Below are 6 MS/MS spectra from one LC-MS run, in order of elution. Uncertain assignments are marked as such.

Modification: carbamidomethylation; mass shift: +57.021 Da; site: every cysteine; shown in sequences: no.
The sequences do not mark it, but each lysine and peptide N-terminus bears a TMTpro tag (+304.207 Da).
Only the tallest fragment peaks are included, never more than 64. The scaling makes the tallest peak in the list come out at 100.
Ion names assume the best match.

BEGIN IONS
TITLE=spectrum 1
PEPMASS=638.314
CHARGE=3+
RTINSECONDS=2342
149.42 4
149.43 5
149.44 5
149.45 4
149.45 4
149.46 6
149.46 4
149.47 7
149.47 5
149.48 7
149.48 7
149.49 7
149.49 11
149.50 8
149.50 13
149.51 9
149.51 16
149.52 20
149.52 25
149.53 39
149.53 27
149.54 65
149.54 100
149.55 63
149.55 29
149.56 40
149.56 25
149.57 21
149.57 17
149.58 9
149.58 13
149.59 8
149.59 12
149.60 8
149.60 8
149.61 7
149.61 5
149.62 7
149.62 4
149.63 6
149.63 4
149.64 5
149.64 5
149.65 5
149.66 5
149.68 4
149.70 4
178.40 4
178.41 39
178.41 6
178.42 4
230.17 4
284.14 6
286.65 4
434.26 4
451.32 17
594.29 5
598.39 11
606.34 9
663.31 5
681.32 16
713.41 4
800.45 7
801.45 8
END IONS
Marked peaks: y1 451.32 | b3 681.32 | y2 598.39 | y4+i 801.45 | y4 800.45 | b3-H2O 663.31 | b2 594.29 | y3 713.41 | b1 434.26
Top hit: ECSPWM(ox)SDFK via the M+2 peak
Estimated confidence: 0.65
Other possibilities: ECSPW(ox)MSDFK via the M+2 peak [0.10]
Observed mass: 1911.920 Da (M+2 peak)

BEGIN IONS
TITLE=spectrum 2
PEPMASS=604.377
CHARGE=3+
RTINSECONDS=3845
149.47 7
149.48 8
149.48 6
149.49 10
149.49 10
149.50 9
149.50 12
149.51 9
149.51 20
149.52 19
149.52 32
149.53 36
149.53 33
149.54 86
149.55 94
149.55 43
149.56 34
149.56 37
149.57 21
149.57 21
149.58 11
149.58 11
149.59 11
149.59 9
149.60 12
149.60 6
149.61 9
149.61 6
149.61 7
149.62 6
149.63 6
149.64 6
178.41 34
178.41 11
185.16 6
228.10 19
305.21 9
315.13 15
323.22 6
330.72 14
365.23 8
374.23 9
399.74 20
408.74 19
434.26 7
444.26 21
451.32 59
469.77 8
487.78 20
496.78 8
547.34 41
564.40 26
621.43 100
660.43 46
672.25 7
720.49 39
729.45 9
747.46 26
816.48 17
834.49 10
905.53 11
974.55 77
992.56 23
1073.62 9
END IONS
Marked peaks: y3 621.43 | b7-H2O 974.55 | y1 451.32 | b3 660.43 | b2 547.34 | y4 720.49 | b4 747.46 | y2 564.40 | b7 992.56 | b5-H2O 816.48 | b6 905.53 | b5 834.49 | b4-H2O 729.45 | intact tag 305.21 | b8-H2O 1073.62 | b1 434.26
Top hit: EIISSASVVGLK
Estimated confidence: 0.99
Backbone bonds with an ion: 11 of 11; Observed mass: 1810.109 Da; Order not shown by the fragments: none

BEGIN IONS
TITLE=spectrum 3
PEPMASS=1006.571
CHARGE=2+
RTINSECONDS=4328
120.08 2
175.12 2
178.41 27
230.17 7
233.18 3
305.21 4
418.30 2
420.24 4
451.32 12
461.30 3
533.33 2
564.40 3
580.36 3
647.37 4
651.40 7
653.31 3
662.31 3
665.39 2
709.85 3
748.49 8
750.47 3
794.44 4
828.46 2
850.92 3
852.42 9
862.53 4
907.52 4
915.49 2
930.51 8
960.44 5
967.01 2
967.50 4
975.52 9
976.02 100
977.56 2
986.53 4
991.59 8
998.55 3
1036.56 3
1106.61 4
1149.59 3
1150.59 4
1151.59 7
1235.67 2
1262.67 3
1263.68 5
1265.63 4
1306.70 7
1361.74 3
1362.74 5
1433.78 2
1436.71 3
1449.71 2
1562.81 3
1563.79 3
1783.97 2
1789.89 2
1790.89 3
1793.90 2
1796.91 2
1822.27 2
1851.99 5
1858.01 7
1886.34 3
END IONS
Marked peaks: y1 451.32 | y3 651.40 | b9+i 1263.68 | intact tag 305.21 | b8+i 1150.59 | b7 986.53 | b9 1262.67 | y4 750.47 | y2 580.36 | b8 1149.59 | b2 461.30 | b10 1361.74 | b5 828.46 | b4 665.39 | b6 915.49 | imm(F) 120.08
Top hit: GVGFYSAYLVAEK
Estimated confidence: 0.90
Backbone bonds with an ion: 10 of 12; Observed mass: 2011.127 Da; Specificity: one end was not made by the enzyme; Order not shown by the fragments: G1-V2, G3-F4

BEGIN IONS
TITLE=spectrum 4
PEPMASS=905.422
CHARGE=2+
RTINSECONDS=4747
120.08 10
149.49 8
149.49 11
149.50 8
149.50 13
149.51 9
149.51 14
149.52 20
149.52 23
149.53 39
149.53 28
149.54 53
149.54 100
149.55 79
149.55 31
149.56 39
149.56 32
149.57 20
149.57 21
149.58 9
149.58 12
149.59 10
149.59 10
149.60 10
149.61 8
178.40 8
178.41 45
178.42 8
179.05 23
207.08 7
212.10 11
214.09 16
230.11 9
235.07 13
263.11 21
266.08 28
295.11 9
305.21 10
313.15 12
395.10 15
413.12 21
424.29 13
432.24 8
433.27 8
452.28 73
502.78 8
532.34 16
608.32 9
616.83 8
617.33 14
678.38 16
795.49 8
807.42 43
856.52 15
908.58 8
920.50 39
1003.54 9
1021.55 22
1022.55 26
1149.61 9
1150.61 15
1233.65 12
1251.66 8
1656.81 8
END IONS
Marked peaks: b1 452.28 | b4 807.42 | b5 920.50 | y2 266.08 | b6+i 1022.55 | y1 179.05 | b6 1021.55 | y3 413.12 | b3 678.38 | y3-H2O 395.10 | a1 424.29 | imm(F) 120.08 | intact tag 305.21 | b7 1149.61 | b6-H2O 1003.54
Top hit: FPEELTQTFM(ox)SC
Estimated confidence: 0.99
Backbone bonds with an ion: 9 of 11; Observed mass: 1808.829 Da; Specificity: one end was not made by the enzyme; Order not shown by the fragments: P2-E3, T8-F9

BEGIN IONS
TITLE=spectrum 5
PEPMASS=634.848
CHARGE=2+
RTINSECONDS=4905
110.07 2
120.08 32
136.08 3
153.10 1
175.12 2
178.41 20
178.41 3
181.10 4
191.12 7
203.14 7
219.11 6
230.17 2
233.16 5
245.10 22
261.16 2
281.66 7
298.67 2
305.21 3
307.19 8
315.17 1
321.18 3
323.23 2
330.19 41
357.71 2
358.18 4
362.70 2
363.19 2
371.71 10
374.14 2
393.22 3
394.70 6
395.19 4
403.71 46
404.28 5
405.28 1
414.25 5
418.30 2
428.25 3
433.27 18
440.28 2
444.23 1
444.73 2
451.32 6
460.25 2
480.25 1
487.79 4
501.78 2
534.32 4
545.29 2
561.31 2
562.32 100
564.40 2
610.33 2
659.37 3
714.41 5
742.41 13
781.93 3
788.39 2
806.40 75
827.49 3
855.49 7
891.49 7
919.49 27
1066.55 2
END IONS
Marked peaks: b2 562.32 | b4 806.40 | imm(F) 120.08 | b5 919.49 | internal PM(ox) 245.10 | b1 433.27 | b4-CH4SO 742.41 | internal FA-CO 191.12 | y2 203.14 | a5 891.49 | b5-CH4SO 855.49 | internal FA 219.11 | internal LF-CO 233.16 | a2 534.32 | internal PM(ox)L 358.18 | intact tag 305.21 | b3 659.37 | internal LF 261.16 | b4-H2O 788.39 | internal EPM(ox) 374.14 | y5 610.33 | b6 1066.55 | b2-NH3 545.29 | a1 405.28
Top hit: QEPM(ox)LFAL
Estimated confidence: 0.99
Backbone bonds with an ion: 6 of 7; Observed mass: 1267.681 Da; Specificity: one end was not made by the enzyme; Order not shown by the fragments: A7-L8

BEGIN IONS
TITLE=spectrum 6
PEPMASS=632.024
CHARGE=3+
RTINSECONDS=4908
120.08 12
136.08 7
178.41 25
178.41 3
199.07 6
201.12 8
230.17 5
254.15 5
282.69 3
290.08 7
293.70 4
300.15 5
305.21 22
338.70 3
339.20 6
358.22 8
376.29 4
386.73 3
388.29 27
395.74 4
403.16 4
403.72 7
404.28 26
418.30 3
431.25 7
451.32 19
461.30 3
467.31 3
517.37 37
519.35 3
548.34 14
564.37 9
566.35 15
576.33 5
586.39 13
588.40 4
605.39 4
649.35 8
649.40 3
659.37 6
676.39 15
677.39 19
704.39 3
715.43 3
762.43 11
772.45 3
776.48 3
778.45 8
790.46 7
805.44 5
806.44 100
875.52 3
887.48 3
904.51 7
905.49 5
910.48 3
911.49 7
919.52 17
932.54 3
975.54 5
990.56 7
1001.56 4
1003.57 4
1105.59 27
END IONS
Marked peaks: b4 806.44 | b2 517.37 | b7 1105.59 | b1 404.28 | intact tag 305.21 | b3 677.39 | y1 451.32 | b5 919.52 | y3 676.39 | y2 548.34 | a4 778.45 | b6 990.56 | y5 904.51 | internal CE 290.08 | y3-NH3 659.37 | internal LAD 300.15 | y6 975.54 | internal LCE 403.16 | a1 376.29 | y4-NH3(2+) 386.73 | y4-NH3 772.45 | a3 649.40 | y5-NH3 887.48 | y3(2+) 338.70
Top hit: VLCELADLQD(-h2o)K
Estimated confidence: 0.85
Backbone bonds with an ion: 10 of 10; Observed mass: 1893.050 Da; Order not shown by the fragments: none

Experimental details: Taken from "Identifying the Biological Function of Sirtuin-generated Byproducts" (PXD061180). Source species: Homo sapiens. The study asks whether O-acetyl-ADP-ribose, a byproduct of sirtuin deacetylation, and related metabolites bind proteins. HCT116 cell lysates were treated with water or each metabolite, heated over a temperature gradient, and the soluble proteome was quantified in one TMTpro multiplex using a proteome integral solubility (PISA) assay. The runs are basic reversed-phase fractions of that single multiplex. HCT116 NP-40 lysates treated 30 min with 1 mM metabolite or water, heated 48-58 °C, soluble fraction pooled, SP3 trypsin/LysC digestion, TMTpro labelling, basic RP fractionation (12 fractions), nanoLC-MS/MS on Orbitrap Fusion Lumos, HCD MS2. Protein cleavage by trypsin. Tandem mass spectra were obtained on Orbitrap Fusion Lumos by means of HCD fragmentation.